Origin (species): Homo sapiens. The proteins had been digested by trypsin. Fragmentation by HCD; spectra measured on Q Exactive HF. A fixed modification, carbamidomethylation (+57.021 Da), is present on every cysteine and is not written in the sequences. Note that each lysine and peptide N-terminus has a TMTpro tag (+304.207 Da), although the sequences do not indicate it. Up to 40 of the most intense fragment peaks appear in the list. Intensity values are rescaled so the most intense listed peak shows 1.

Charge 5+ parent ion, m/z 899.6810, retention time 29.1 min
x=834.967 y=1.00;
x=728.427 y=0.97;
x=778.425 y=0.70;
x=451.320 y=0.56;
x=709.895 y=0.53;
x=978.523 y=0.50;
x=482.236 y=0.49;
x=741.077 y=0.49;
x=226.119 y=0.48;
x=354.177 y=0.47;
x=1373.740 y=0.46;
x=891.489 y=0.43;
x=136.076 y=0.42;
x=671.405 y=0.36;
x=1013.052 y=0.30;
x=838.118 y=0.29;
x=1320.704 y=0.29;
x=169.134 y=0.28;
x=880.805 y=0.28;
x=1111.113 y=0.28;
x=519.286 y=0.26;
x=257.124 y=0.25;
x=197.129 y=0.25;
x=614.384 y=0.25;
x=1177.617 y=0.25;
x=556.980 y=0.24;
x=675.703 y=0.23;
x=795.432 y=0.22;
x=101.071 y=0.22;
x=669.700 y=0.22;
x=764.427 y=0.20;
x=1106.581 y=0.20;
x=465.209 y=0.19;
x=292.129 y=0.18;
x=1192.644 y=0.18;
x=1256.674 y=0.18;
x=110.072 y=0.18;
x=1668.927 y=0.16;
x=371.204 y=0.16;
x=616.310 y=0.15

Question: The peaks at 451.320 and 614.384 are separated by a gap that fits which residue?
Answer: The match is tyrosine (Y): gap 163.064, residue mass 163.063.

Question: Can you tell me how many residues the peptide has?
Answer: Its length is 34 residues.

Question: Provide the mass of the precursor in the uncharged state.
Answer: 4493.369 Da, which is the difference m/z − 1.00728 multiplied by 5.

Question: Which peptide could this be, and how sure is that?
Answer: RPLEQQQPHHIPTSAPVYQQPQQQPVAQSYGGYK
ID confidence: secure

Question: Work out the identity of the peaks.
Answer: y1 (451.320), y2 (614.384), y3 (671.405), y4 (728.427), y5 (891.489), y6 (978.523), y7 (1106.581), y8 (1177.617), y10 (1373.740), b9²⁺ (709.895), b10²⁺ (778.425), b10³⁺ (519.286), b11 (1668.927), b11²⁺ (834.967), b11³⁺ (556.980), b15²⁺ (1013.052), b15³⁺ (675.703), b17²⁺ (1111.113), b17³⁺ (741.077), b18²⁺ (1192.644), b18³⁺ (795.432), b19²⁺ (1256.674), b19³⁺ (838.118), b20²⁺ (1320.704), b20³⁺ (880.805), internal-PV-CO (169.134), internal-PV (197.129), internal-QP (226.119), internal-QQ (257.124), internal-YQ (292.129), internal-QQP (354.177), internal-QQQP (482.236), internal-PVYQQ (616.310), imm Q (101.071), imm H (110.072), imm Y (136.076)

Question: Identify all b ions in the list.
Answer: b9, b10, b11, b15, b17, b18, b19 and b20.

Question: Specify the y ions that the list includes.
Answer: y1, y2, y3, y4, y5, y6, y7, y8 and y10.